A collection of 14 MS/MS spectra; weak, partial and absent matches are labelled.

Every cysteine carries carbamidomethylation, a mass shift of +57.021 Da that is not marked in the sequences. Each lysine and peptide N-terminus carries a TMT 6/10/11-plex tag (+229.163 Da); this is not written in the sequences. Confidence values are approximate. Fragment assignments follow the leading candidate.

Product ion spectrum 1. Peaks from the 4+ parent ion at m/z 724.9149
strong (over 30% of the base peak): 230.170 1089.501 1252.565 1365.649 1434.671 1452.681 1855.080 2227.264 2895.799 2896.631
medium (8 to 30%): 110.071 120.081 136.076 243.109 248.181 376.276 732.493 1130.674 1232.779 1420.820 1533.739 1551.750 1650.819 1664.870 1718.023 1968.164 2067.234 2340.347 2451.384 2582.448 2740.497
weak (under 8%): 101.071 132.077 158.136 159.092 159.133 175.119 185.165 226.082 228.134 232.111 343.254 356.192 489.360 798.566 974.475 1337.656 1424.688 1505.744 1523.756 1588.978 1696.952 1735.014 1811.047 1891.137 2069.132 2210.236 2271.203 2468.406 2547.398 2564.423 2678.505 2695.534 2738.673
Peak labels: 101.071 imm(Q); 120.081 imm(F); 159.092 imm(W); 230.170 tag ion; 376.276 y1; 489.360 y2; 798.566 y5; 1232.779 y8; 1664.870 b10; 1891.137 y11; 2896.631 precursor
Proposed sequence: GSLQFEDKWDFMRPIVLK - good, 90%
Precursor mass error: +0.5 ppm

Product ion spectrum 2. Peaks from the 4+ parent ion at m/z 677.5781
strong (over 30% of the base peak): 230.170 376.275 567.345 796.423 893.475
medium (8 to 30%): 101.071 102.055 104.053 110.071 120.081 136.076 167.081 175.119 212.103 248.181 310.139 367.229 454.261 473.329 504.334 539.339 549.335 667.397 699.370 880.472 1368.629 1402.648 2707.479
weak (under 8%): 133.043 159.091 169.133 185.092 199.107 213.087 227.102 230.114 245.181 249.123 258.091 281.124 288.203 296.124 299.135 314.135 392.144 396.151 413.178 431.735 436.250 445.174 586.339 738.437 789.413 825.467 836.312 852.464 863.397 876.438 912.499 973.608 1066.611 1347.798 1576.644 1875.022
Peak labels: 102.055 imm(E); 104.053 imm(M); 110.071 imm(H); 120.081 imm(F); 133.043 imm(C(cam)); 136.076 imm(Y); 167.081 internal PS-H2O; 185.092 internal PS; 212.103 internal PN; 213.087 internal DP; 230.170 tag ion; 258.091 internal PC; 281.124 internal PNS-H2O; 296.124 internal PSE-H2O; 299.135 internal PNS; 314.135 internal PSE; 367.229 b1; 376.275 y1; 392.144 internal EFD; 413.178 internal PNSN; 431.735 b6-H2O 2+; 436.250 b2-H2O; 445.174 internal PSEM; 454.261 b2; 539.339 y2; 549.335 b3-H2O; 567.345 b3; 699.370 y3; 796.423 y4; 880.472 b6; 893.475 y5; 1402.648 b10
Proposed sequence: HSIPSEMEFDPNSNPPCYK - firm, 99%
Precursor mass error: +0.3 ppm

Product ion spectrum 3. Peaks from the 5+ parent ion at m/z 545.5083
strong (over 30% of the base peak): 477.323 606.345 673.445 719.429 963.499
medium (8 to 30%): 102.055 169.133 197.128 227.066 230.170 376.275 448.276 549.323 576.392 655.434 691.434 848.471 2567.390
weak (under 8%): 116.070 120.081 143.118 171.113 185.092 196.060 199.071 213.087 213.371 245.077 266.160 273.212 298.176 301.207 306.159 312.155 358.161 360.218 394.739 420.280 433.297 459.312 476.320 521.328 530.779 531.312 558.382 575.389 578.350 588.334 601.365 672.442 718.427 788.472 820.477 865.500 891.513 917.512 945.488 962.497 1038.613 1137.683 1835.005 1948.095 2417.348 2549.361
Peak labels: 102.055 imm(E); 120.081 imm(F); 230.170 tag ion; 306.159 y2; 601.365 a3; 1835.005 y11; 1948.095 y12; 2549.361 b15
Proposed sequence: RNEFLGELQKKEEEMR - good, 90%
Precursor mass error: +0.2 ppm

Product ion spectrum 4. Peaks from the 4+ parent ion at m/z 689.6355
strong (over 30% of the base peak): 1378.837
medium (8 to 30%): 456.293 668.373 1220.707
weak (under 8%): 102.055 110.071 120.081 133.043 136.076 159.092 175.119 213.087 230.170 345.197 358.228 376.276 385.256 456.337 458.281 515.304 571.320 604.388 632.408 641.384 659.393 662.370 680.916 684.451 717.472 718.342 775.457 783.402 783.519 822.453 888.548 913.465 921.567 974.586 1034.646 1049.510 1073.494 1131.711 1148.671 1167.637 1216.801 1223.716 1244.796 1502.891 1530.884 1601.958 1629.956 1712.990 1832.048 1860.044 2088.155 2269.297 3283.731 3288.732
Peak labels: 102.055 imm(E); 136.076 imm(Y); 175.119 y1; 230.170 tag ion; 358.228 b1; 385.256 y3; 456.293 y4; 571.320 y5; 641.384 b4-H2O; 659.393 b4; 668.373 y6; 783.402 y7; 822.453 b5; 1502.891 a12; 1530.884 b12; 1601.958 a13; 1629.956 b13; 1712.990 b14-H2O; 1832.048 a15; 1860.044 b15; 2088.155 b17
Proposed sequence: QLTSYVGSVRPLVTELDPDAPIR - firm, 99%
Precursor mass error: +0.4 ppm

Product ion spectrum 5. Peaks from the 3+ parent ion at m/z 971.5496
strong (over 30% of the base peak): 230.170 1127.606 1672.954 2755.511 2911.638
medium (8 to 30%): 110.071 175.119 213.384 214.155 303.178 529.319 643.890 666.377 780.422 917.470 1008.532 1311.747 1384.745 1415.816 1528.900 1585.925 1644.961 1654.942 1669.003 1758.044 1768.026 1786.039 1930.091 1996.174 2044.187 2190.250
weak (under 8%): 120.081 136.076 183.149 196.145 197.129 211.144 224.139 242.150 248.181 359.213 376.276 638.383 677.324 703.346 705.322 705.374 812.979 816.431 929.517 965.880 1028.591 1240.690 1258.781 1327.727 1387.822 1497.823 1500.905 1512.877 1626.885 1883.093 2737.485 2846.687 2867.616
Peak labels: 175.119 y1; 230.170 tag ion; 303.178 y2; 359.213 b1; 643.890 b7 2+; 703.346 b4; 816.431 b5; 917.470 y8; 929.517 b6; 965.880 precursor-NH3 3+; 1127.606 y10; 1240.690 y11; 1327.727 y12; 1384.745 y13; 1387.822 a8; 1415.816 b8; 1497.823 y14; 1500.905 a9; 1528.900 b9; 1585.925 b10; 1626.885 y15; 1644.961 a11; 1654.942 b11-H2O; 1672.954 b11; 1758.044 a12; 1768.026 b12-H2O; 1786.039 b12; 1883.093 b13; 1996.174 b14
Proposed sequence: ETNELLKELGSLPLPLSTSEQR - firm, 99%
Precursor mass error: -0.1 ppm

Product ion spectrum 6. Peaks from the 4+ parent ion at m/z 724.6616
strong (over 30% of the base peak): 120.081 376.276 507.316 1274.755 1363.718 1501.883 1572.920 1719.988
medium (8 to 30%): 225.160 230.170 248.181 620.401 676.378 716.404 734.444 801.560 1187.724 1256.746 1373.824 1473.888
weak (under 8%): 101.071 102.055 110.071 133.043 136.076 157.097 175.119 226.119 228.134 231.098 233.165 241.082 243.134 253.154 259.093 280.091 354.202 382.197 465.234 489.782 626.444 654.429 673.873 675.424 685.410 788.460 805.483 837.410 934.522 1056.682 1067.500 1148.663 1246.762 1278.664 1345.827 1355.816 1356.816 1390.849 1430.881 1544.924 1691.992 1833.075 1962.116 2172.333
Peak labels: 101.071 imm(Q); 102.055 imm(E); 120.081 imm(F); 228.134 internal VQ; 230.170 tag ion; 231.098 internal EE-CO; 241.082 internal EE-H2O; 243.134 internal LE; 259.093 internal EE; 376.276 y1; 507.316 y2; 620.401 y3; 734.444 y4; 788.460 y5-NH3; 801.560 b3; 805.483 y5; 934.522 y6; 1056.682 b6; 1187.724 b7; 1246.762 a8; 1256.746 b8-H2O; 1274.755 b8; 1345.827 a9; 1355.816 b9-H2O; 1356.816 b9-H2O isotope; 1373.824 b9; 1473.888 a10; 1501.883 b10; 1544.924 a11; 1572.920 b11; 1691.992 a12; 1719.988 b12; 1833.075 b13; 1962.116 b14
Proposed sequence: TLKPGTMSVQAFLEEANLMK - firm, 99%
Precursor mass error: -1.6 ppm

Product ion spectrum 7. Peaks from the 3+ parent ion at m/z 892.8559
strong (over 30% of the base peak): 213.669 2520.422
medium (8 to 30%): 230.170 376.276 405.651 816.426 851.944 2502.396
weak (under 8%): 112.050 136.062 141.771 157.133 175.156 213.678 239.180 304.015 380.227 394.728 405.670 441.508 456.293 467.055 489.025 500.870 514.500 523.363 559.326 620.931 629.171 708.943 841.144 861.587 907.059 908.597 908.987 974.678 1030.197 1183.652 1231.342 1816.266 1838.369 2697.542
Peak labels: 230.170 tag ion; 376.276 y1; 523.363 y5 2+; 559.326 b5 2+; 816.426 b9 2+; 851.944 b10 2+; 861.587 y3; 974.678 y4
Proposed sequence: CKQLEEEQQALQKK - good, 90%
Precursor mass error: +0.3 ppm

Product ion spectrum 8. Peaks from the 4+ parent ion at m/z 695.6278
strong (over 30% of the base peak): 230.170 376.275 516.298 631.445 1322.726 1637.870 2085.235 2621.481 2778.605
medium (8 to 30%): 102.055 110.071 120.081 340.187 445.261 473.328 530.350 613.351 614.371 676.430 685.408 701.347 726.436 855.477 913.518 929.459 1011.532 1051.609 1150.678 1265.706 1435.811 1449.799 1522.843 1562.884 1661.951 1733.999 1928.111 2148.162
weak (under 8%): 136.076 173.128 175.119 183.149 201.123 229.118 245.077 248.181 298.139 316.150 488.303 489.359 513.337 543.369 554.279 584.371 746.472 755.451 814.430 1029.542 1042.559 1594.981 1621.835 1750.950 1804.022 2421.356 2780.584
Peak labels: 102.055 imm(E); 120.081 imm(F); 230.170 tag ion; 298.139 internal SLD-H2O; 316.150 internal SLD; 340.187 internal PLE; 376.275 y1; 445.261 b2; 488.303 a3; 516.298 b3; 613.351 b4; 676.430 y4; 726.436 b5; 855.477 b6; 1011.532 b8-H2O; 1029.542 b8; 1051.609 y7; 1150.678 y8; 1265.706 y9; 1322.726 y10; 1435.811 y11; 1522.843 y12; 1637.870 y13; 1750.950 y14
Proposed sequence: SQAPLESSLDSLGDVFLDSGRK - firm, 99%
Precursor mass error: +0.6 ppm

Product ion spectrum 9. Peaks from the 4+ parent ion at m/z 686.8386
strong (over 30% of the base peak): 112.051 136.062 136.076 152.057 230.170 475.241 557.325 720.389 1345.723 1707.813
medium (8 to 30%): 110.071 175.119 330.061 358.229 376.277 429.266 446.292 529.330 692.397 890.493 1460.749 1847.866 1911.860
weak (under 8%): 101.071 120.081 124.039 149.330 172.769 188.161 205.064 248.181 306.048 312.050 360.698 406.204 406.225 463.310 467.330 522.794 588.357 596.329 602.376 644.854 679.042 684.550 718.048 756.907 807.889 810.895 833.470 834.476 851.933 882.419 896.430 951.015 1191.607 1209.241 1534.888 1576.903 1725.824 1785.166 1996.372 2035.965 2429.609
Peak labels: 101.071 imm(Q); 110.071 imm(H); 120.081 imm(F); 136.076 imm(Y); 175.119 y1; 205.064 internal GM(ox); 230.170 tag ion; 358.229 b1; 429.266 b2; 475.241 y3; 522.794 y6 2+; 529.330 a3; 557.325 b3; 596.329 y7 2+; 644.854 y8 2+; 692.397 a4; 720.389 b4; 810.895 y11 2+; 833.470 b5; 890.493 b6; 1345.723 y9; 1460.749 y10; 1707.813 y12; 1847.866 y14-CH4SO; 1911.860 y14
Proposed sequence: QAQYLGM(ox)SCDGPFKPDHYR - firm, 99%
Precursor mass error: +0.0 ppm

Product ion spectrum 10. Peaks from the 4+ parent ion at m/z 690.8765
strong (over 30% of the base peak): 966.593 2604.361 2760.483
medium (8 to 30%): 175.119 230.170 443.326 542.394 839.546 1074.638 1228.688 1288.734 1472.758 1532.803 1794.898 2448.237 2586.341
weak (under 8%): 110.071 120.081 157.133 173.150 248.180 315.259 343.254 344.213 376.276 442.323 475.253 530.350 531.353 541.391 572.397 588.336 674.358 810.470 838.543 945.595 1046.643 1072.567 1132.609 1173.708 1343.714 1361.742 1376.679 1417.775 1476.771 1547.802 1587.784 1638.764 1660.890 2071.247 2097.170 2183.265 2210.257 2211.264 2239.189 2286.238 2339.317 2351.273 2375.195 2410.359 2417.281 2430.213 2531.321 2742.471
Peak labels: 120.081 imm(F); 175.119 y1; 230.170 tag ion; 344.213 b1; 475.253 b2; 588.336 b3; 945.595 b4; 966.593 y6; 1046.643 a5; 1074.638 b5; 1173.708 b6; 1228.688 y8; 1288.734 b7; 1343.714 y9; 1417.775 b8; 1472.758 y10; 1532.803 b9; 1587.784 y11; 1794.898 b11; 2239.189 b13; 2286.238 y15; 2417.281 y16; 2760.483 precursor
Proposed sequence: NMIKEVDEDFDSKLSFR - firm, 99%
Precursor mass error: -0.1 ppm

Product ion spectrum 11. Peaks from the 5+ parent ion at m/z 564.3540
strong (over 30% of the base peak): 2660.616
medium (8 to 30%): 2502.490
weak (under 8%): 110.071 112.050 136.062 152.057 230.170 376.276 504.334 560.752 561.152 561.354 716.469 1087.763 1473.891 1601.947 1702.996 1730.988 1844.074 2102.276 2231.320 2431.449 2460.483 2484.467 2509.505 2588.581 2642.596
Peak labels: 230.170 tag ion; 376.276 y1; 504.334 y2; 560.752 precursor-H2O 5+; 716.469 b2; 1087.763 y5; 1473.891 b7; 1601.947 b8; 1702.996 a9; 1730.988 b9; 1844.074 b10; 2102.276 y12; 2231.320 y13
Proposed sequence: KEAAEKEQELLKQK - good, 90%
Precursor mass error: -0.5 ppm

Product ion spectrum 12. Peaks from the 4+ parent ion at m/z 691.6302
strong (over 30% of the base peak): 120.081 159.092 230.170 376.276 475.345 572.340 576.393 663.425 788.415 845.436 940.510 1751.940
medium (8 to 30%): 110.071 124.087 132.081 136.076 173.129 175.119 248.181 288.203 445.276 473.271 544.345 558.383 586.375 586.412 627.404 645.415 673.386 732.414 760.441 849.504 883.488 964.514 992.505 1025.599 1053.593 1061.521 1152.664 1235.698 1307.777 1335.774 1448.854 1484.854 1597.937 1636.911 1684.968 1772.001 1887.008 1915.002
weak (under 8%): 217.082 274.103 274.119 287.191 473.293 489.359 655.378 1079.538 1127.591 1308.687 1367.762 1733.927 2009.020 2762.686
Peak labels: 120.081 imm(F); 136.076 imm(Y); 159.092 imm(W); 217.082 internal TD; 230.170 tag ion; 274.103 internal TDG; 274.119 internal WS; 287.191 b1; 376.276 y1; 445.276 a2; 473.271 b2; 473.293 internal KD; 475.345 y2; 544.345 a3; 558.383 y3-H2O; 572.340 b3; 576.393 y3; 586.375 internal LKD; 645.415 y4-H2O; 655.378 b4-H2O; 663.425 y4; 673.386 b4; 788.415 b5; 845.436 b6; 849.504 y5; 964.514 a7; 992.505 b7; 1061.521 b8-H2O; 1079.538 b8; 1127.591 y7; 1484.854 y8; 1597.937 y9; 1636.911 b11; 1684.968 y10; 1733.927 b12-H2O; 1751.940 b12; 1772.001 y11; 1887.008 a13; 1915.002 b13
Proposed sequence: GWVTDGFSSLKDYWSTVK - firm, 99%
Precursor mass error: +1.0 ppm

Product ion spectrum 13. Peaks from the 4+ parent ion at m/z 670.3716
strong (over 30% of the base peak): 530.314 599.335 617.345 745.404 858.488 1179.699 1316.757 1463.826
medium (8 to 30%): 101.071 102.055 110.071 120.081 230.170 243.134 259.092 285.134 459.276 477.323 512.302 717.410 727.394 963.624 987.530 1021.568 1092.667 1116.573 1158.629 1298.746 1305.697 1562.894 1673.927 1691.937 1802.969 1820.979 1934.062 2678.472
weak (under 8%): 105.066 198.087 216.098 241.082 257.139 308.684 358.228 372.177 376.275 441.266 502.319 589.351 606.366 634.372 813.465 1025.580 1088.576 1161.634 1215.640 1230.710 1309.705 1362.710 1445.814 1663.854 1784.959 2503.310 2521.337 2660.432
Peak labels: 101.071 imm(Q); 102.055 imm(E); 110.071 imm(H); 120.081 imm(F); 198.087 internal SQ-H2O; 216.098 internal SQ; 230.170 tag ion; 241.082 internal EE-H2O; 243.134 internal LE; 257.139 internal FH-CO; 259.092 internal EE; 285.134 internal FH; 358.228 b2; 372.177 internal LEE; 376.275 y1; 441.266 b3-H2O; 459.276 b3; 477.323 y2; 502.319 a4; 512.302 b4-H2O; 530.314 b4; 589.351 a5; 599.335 b5-H2O; 606.366 y3; 617.345 b5; 717.410 a6; 727.394 b6-H2O; 745.404 b6; 858.488 b7; 963.624 y4; 987.530 b8; 1088.576 a9; 1092.667 y5; 1116.573 b9; 1179.699 y6; 1215.640 b10; 1298.746 y7-H2O; 1316.757 y7; 1362.710 b11; 1445.814 y8-H2O; 1463.826 y8; 1562.894 y9; 1673.927 y10-H2O; 1691.937 y10; 1802.969 y11-H2O; 1820.979 y11; 1934.062 y12; 2678.472 precursor
Proposed sequence: GATASQLEEVFHSEKETK - firm, 99%
Precursor mass error: +1.5 ppm

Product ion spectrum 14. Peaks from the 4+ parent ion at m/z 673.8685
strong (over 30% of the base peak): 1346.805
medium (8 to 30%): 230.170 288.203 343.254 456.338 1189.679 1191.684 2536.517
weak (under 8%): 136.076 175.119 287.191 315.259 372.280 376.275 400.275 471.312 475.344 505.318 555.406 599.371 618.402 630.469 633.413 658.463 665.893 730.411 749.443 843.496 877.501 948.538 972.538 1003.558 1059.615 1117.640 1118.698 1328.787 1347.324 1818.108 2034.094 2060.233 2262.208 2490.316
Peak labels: 230.170 tag ion; 2034.094 b12; 2262.208 b14; 2490.316 b16
Proposed sequence: VETVKSDNKDDDIDIDAI - tentative, 60%; alternatively GLQGTYQDVGSLNIGDVQLEK - speculative, 15%

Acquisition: The sample was prepared from Homo sapiens. Proteins were digested with trypsin. Acquired on Q Exactive HF-X. Fragments with a clear isotope pattern were recalculated as singly charged ions.